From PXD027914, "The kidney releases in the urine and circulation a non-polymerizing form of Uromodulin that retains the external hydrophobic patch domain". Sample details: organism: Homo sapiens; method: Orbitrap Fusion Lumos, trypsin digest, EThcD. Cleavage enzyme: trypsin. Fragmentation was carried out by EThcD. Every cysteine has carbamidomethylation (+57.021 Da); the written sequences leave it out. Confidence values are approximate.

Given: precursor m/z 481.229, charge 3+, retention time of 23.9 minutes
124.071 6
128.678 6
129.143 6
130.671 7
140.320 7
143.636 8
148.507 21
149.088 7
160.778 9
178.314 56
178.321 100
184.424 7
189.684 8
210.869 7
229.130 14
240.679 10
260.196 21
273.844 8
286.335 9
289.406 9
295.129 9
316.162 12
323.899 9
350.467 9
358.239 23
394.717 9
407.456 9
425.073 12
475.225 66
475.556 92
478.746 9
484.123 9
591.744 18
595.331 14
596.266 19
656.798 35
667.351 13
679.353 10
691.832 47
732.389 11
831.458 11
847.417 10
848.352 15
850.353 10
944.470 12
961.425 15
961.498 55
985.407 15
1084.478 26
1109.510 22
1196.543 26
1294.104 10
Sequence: QTSFDDHHVDIK, probability 0.99
Modifications: none
Elemental formula: C62H92N18O22
Theoretical neutral mass: 1440.6634 Da
Share of listed intensity explained: 40%
Bonds covered: 9 of 11
Measured neutral mass: 1440.665 Da
Fragment assignments:
- 260.196: y2
- 475.225: precursor-H2O+++
- 475.556: precursor-NH3+++
- 591.744: b10++
- 595.331: z5
- 596.266: c5
- 656.798: c11++
- 732.389: z6
- 847.417: z7
- 848.352: c7
- 985.407: c8
- 1084.478: c9
- 1109.510: z9
- 1196.543: z10